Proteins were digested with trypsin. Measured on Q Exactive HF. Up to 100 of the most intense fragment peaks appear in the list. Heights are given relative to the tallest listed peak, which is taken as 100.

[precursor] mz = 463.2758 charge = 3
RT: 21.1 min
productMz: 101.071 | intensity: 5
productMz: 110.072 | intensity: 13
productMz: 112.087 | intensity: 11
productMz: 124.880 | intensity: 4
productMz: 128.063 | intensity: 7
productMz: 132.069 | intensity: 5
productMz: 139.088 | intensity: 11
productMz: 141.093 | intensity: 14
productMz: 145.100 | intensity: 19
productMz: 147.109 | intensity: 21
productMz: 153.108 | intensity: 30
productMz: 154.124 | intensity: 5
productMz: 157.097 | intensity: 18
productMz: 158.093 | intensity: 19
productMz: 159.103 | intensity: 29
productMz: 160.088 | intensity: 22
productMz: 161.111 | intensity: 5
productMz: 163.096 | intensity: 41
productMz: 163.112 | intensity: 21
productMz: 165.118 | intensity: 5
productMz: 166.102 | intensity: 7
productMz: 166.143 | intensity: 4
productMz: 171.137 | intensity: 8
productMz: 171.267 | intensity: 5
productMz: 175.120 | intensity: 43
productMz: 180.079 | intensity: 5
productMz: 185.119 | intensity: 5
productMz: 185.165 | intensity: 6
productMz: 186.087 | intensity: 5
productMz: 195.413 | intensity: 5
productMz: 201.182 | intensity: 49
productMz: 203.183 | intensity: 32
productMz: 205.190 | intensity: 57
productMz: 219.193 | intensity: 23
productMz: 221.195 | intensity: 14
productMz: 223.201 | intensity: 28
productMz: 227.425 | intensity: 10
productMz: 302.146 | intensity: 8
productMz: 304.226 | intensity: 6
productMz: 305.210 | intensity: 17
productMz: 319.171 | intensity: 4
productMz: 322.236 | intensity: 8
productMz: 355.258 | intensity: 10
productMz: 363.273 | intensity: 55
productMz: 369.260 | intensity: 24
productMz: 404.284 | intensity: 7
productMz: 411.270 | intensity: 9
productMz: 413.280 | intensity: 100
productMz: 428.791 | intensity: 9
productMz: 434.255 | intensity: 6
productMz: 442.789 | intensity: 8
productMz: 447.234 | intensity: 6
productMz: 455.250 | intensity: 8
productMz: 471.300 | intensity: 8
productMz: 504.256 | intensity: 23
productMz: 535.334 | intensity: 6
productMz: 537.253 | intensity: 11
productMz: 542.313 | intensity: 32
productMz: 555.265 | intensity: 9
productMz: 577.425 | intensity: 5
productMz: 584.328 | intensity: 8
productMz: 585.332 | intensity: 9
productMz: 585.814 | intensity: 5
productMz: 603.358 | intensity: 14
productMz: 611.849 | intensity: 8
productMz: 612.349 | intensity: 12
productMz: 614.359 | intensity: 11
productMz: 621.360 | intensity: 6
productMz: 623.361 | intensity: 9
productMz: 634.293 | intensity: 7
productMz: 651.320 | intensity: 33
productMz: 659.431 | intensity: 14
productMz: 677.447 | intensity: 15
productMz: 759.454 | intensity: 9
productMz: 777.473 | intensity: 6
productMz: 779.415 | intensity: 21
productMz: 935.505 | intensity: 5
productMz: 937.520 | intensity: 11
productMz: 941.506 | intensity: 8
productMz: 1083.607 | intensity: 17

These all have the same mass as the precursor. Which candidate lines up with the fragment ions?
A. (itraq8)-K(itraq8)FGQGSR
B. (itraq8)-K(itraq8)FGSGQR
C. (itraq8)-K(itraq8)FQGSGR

A
Ion types: b and y; matched: 10 for A, 7 for B and 8 for C.

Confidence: 0.95
Identified fragments:
| m/z | ion |
|---|---|
| 175.120 | y1 |
| 651.320 | y6 |
| 369.260 | b1++ |
| 504.256 | y5 |
| 160.088 | y3++ |
| 158.093 | y1-NH3 |
| 305.210 | whole tag |
| 112.087 | immonium R-NH3 |
| 442.789 | b2++ |
| 471.300 | b3++ |
| 302.146 | y3-NH3 |
| 634.293 | y6-NH3 |
| 535.334 | b4++ |
| 447.234 | y4 |
| 101.071 | immonium Q |
| 319.171 | y3 |